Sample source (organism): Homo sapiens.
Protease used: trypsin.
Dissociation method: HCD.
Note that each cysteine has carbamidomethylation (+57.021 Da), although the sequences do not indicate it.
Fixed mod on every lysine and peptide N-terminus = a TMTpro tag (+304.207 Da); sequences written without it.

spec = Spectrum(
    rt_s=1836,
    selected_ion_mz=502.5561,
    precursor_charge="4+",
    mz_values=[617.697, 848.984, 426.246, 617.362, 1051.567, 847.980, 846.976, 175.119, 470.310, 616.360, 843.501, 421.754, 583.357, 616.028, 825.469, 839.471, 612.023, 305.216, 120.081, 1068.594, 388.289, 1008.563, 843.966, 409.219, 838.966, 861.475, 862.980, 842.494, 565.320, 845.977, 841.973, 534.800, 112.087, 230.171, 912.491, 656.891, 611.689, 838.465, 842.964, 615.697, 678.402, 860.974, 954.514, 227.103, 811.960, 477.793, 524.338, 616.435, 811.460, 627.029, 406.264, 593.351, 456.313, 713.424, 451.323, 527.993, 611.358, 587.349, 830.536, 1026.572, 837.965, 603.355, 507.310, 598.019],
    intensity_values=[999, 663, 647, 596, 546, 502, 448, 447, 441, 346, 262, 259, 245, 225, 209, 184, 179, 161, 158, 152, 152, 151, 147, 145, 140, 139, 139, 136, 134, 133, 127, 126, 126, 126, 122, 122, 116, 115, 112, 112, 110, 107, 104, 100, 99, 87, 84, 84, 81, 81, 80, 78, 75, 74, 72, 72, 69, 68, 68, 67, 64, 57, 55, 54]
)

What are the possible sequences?
TTKPEFLRPGPR, probability 99%

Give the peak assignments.
y1 +R 175.119
y4 +PGP 426.246
y7 +FLR 842.494
y7²⁺ 421.754
y9 +PE 1068.594
y9²⁺ 534.800
b1 +T 406.264
b2 +T 507.310
b3²⁺ +K 470.310
b5²⁺ +PE 583.357
b6²⁺ +F 656.891
b8³⁺ +LR 527.993
y4-NH3 409.219
y5-NH3 565.320
y6-NH3 678.402
y7-NH3 825.469
y8-NH3 954.514
y9-NH3 1051.567
imm. R-NH3 112.087
imm. F 120.081
cleaved tag 305.216